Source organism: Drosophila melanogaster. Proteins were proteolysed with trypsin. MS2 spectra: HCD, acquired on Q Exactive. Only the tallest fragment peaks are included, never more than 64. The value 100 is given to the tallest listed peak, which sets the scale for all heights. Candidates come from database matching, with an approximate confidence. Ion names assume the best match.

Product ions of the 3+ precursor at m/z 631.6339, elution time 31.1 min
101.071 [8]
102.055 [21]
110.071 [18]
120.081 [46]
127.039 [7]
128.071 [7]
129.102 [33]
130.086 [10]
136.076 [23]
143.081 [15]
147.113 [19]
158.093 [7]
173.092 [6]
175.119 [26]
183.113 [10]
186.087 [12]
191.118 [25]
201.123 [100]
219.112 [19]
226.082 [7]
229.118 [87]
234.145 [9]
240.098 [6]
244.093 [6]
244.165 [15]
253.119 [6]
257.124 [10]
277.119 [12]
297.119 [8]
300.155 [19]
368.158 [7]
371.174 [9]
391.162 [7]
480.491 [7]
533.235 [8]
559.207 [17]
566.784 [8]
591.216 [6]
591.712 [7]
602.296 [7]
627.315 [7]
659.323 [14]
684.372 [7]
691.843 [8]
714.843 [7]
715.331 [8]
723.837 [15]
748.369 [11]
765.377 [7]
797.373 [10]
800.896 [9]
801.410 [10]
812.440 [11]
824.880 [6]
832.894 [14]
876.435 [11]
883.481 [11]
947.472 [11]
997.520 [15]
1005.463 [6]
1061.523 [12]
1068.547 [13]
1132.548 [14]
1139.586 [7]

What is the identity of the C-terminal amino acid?
Lysine, K.

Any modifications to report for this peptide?
Yes. Modification list: oxidation on M14.

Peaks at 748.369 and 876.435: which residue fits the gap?
With a residue mass of 128.059, glutamine (Q) matches the gap of 128.066.

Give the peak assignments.
m/z 147.113: y1
m/z 244.165: y2
m/z 748.369: y6
m/z 876.435: y7
m/z 947.472: y8
m/z 1061.523: y9
m/z 1132.548: y10
m/z 566.784: y10++
m/z 602.296: y11++
m/z 659.323: y12++
m/z 723.837: y13++
m/z 797.373: y14++
m/z 832.894: y15++
m/z 229.118: b2
m/z 300.155: b3
m/z 129.102: y1-H2O
m/z 130.086: y1-NH3
m/z 812.440: y7-CH4SO
m/z 997.520: y9-CH4SO
m/z 1068.547: y10-CH4SO
m/z 1139.586: y11-CH4SO
m/z 627.315: y12-CH4SO++
m/z 691.843: y13-CH4SO++
m/z 714.843: y13-H2O++
m/z 715.331: y13-NH3++
m/z 765.377: y14-CH4SO++
m/z 800.896: y15-CH4SO++
m/z 201.123: a2
m/z 143.081: int(AA)
m/z 158.093: int(NA-CO)
m/z 186.087: int(NA)
m/z 191.118: int(AF-CO)
m/z 219.112: int(AF)
m/z 226.082: int(EN-H2O)
m/z 244.093: int(EN)
m/z 257.124: int(NAA)
m/z 277.119: int(FE)
m/z 391.162: int(FEN)
m/z 101.071: Imm-Q
m/z 102.055: Imm-E
m/z 120.081: Imm-F

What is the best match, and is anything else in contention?
VEAFENAANAQNSM(+15.99)RPK
Confidence: 99%

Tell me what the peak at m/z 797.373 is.
The peak at m/z 797.373 belongs to y14++, i.e. the last 14 residues (FENAANAQNSMRPK), charge 2+.